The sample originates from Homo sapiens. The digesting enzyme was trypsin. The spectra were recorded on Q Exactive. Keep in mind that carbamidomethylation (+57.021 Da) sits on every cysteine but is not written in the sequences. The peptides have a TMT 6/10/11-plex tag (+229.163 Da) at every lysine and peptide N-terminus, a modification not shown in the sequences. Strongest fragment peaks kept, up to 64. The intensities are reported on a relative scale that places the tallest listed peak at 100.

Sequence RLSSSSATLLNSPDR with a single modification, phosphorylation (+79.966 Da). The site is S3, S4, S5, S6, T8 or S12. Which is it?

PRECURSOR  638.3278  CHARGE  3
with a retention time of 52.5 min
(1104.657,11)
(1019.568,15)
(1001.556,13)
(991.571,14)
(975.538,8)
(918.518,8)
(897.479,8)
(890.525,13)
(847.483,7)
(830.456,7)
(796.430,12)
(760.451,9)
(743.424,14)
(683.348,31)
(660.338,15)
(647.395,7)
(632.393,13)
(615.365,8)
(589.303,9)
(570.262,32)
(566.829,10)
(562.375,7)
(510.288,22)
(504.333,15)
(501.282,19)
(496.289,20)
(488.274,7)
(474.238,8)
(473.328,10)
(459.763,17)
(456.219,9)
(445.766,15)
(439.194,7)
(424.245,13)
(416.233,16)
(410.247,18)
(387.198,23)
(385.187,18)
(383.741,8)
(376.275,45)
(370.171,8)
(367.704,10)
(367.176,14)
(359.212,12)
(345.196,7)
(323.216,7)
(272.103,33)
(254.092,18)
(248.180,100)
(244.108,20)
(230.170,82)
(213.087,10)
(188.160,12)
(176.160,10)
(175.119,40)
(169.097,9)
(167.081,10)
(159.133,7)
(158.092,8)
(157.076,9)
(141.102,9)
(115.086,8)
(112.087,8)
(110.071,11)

The site is S12: RLSSSSATLLNS(+79.97)PDR. Take b8++ at 510.288, b9++ at 566.829 and b8 at 1019.568: this evidence fits S12 and not T8. Placement on S12 fits b7++ at 459.763, b8++ at 510.288 and b8 at 1019.568; placement on S6 does not. The site that agrees with b7++ at 459.763, b8++ at 510.288 and b8 at 1019.568 is S12 and not S5.

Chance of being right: 0.99
Peak identities: 175.119 -> y1, 387.198 -> y3, 760.451 -> b5, 847.483 -> b6, 424.245 -> b6++, 918.518 -> b7, 459.763 -> b7++, 1019.568 -> b8, 510.288 -> b8++, 566.829 -> b9++, 158.092 -> y1-NH3, 370.171 -> y3-NH3, 456.219 -> y4-H3PO4, 570.262 -> y5-H3PO4, 683.348 -> y6-H3PO4, 796.430 -> y7-H3PO4, 439.194 -> y7-NH3++, 897.479 -> y8-H3PO4, 743.424 -> b5-NH3, 830.456 -> b6-NH3, 1001.556 -> b8-H2O, 501.282 -> b8-H2O++, 890.525 -> a7, 991.571 -> a8, 112.087 -> immonium R-NH3, 230.170 -> cleaved tag